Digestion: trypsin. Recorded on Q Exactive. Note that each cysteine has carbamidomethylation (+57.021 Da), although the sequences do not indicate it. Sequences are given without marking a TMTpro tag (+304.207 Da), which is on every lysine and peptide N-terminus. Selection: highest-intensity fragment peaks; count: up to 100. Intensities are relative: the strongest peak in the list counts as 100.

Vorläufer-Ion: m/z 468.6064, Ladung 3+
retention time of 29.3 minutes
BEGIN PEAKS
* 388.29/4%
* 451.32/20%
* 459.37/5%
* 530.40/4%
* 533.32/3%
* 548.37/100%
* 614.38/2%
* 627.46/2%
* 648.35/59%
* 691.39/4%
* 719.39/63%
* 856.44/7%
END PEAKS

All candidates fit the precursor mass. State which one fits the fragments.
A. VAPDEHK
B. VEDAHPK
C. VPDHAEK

Answer B: VEDAHPK.

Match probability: 0.98
Explained peaks: 451.32 = y1, 533.32 = b2, 548.37 = y2, 648.35 = b3, 691.39 = a4, 719.39 = b4, 856.44 = b5